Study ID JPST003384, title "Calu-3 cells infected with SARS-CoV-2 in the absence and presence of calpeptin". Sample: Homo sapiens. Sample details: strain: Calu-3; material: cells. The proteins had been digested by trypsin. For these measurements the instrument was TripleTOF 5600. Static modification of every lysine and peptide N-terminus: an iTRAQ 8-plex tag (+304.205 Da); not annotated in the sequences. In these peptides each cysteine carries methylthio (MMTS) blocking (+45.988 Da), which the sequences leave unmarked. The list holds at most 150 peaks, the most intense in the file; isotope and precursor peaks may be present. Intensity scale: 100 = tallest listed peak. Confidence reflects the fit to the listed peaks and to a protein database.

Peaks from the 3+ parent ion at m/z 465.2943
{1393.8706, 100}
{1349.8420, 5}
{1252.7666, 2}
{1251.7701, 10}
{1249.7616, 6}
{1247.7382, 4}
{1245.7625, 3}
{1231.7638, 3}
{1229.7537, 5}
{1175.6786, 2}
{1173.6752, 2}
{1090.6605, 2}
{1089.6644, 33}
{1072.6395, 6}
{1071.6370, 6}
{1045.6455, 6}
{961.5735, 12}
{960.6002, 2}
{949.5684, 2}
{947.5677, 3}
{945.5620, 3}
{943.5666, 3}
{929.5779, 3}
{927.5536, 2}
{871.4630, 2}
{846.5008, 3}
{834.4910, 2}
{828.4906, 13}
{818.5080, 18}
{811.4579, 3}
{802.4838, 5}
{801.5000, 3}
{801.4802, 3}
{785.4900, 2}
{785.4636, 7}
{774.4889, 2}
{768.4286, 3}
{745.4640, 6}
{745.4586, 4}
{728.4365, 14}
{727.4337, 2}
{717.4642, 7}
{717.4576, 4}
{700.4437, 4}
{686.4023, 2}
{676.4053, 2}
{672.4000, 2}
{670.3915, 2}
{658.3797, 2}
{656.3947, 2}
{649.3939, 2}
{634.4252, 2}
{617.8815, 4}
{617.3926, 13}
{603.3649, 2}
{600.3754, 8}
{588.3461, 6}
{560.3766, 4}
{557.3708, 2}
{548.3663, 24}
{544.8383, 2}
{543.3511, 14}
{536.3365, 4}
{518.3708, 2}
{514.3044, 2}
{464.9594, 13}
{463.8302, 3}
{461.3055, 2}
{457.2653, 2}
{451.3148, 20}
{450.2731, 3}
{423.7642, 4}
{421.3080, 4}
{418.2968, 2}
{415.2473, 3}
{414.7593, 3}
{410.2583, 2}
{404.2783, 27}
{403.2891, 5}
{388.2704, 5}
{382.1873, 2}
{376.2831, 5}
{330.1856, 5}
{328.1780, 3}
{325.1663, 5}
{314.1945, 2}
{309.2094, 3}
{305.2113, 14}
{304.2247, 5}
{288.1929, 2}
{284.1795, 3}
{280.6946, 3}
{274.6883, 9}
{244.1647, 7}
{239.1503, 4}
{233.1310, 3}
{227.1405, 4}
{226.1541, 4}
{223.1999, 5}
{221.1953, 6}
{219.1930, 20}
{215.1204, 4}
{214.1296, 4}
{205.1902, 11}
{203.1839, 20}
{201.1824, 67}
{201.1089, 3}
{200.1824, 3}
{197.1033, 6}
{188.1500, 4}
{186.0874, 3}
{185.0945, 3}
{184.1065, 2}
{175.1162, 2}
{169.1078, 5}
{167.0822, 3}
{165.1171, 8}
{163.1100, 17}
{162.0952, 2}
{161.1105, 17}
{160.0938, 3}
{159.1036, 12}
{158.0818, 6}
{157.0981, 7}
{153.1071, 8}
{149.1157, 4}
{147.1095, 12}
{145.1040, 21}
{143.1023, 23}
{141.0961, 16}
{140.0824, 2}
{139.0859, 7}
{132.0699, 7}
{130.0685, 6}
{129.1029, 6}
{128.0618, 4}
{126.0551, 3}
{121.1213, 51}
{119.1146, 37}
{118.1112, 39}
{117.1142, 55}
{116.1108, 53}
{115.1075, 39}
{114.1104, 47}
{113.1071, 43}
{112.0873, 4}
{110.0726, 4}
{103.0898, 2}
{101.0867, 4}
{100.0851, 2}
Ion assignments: precursor (1393.87), reporter ion (117.11), reporter ion (116.11), reporter ion (121.12), reporter ion (114.11), reporter ion (113.11), reporter ion (118.11), reporter ion (115.11), reporter ion (119.11), b1 (404.28), y2 (548.37), y1 (451.31), a5 (818.51), b2-NH3 (543.35), tag ion (305.21), b4-NH3 (728.44), b3 (617.39), b5-H2O (828.49), y2 2+ (274.69), b3-NH3 (600.38), a4 (717.46), b4 (745.46), a1 (376.28), imm R-NH3 (112.09), b2 (560.38), b5 2+ (423.76), b2 2+ (280.69), b3 2+ (309.21), b5 (846.50), b6 (943.57), b5-NH3 2+ (415.25), b5-H2O 2+ (414.76), b4-H2O (727.43), y5 (834.49)
Suggested sequence: VRGQTPK - 98%
Modifications: only the fixed ones
Molecular formula: C47[13C]14H108N18[15N]2O16
Bonds covered: 6 of 6
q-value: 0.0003
Observed mass: 1392.861 Da